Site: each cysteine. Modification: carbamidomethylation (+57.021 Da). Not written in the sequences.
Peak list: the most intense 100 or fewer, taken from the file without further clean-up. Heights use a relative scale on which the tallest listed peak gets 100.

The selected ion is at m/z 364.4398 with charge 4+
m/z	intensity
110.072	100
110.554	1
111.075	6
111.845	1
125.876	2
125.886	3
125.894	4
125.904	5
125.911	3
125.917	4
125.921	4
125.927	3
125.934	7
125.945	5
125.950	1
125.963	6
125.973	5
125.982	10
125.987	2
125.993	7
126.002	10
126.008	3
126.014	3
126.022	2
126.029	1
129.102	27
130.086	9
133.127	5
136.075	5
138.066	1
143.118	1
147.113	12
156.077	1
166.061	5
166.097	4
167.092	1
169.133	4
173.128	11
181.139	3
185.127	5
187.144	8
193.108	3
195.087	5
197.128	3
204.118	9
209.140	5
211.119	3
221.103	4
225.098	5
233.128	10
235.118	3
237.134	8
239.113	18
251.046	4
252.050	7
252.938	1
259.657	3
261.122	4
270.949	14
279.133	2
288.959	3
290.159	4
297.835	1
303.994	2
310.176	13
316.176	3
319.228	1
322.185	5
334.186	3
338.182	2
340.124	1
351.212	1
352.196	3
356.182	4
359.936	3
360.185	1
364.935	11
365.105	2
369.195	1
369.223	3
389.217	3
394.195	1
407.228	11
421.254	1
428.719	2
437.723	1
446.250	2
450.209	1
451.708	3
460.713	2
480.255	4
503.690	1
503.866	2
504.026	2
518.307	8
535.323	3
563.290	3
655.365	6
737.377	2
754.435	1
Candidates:
1) HTLQTHSDKPYK	99%
Modified residues: none | Molecular formula: C64H99N19O20 | Theoretical neutral mass: 1453.7314 Da | Mass error: -0.9 ppm | Protein match: B-cell lymphoma 6 protein (BCL6, P41182) | Location: 536-547 | Protein's organism: Homo sapiens | Observed mass: 1453.730 Da | Order not shown by the fragments: H1-T2, S7-D8
Assigned peaks: 110.07 Imm-H | 129.10 y1-H2O | 239.11 b2 | 310.18 y2 | 147.11 y1 | 407.23 y3 | 233.13 int. PY-CO | 130.09 y1-NH3 | 204.12 y3 2+ | 111.08 Imm-H 13C | 136.08 Imm-Y | 225.10 int. HS | 221.10 b2-H2O | 261.12 int. PY | 480.26 b4 | 451.71 b8-H2O 2+ | 563.29 b5-H2O | 334.19 b3-H2O | 352.20 b3 | 389.22 y3-H2O | 359.94 parent-H2O 4+ | 535.32 y4 | 211.12 a2 | 428.72 y7-H2O 2+ | 460.71 b8 2+ | 737.38 y6 | 340.12 int. HSD | 369.20 y6 2+ | 360.19 parent-NH3 4+ | 437.72 y7 2+ | 394.20 b7-H2O 2+

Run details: Origin (species): Homo sapiens. Conditions of this sample: strain: DG75; material: Burkitt lymphoma cells; extract: phosphotyrosine enrichment; method: Q Exactive LC-MS/MS. The enzyme used for digestion was trypsin. Fragmentation: HCD.